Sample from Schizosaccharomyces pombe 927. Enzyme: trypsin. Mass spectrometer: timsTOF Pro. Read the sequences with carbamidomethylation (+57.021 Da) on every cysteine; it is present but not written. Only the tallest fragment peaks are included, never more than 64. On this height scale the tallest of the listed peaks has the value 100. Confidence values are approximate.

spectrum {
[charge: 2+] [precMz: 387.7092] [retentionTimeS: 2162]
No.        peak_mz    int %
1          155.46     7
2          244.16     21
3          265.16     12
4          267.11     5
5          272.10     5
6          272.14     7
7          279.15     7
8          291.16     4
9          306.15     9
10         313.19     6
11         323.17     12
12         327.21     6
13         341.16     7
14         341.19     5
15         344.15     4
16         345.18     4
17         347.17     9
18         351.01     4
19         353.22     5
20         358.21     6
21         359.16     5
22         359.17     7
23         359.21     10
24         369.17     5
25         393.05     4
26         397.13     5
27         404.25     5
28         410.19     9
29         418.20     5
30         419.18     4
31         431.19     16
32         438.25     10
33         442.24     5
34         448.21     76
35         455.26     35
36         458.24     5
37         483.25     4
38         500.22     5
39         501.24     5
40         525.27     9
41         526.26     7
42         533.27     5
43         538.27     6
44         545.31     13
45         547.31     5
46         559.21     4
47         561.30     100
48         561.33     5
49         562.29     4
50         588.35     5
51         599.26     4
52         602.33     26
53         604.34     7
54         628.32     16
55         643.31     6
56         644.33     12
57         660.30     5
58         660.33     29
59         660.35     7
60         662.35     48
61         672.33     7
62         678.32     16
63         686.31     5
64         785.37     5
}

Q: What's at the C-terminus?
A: Lysine, symbol K.

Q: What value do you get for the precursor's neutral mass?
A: Neutral mass = 2 × (m/z − 1.00728) = 773.404 Da.

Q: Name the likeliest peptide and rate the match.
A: ATFPNPK
Estimated probability: 0.99

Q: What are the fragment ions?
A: 244.16 (y2+), 341.19 (y3-NH3+), 358.21 (y3+), 455.26 (y4+), 602.33 (y5+), 628.32 (b6+)

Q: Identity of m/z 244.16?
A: Identity of m/z 244.16: y2+ - the last 2 residues (PK), charge 1+.

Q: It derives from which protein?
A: Glucosidase 2 subunit alpha (gls2, Q9US55), residues 426 to 432.

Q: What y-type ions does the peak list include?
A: y2, y3, y4 and y5.

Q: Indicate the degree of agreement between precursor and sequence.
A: theoretical_mz=387.7109; error=-4.3 ppm.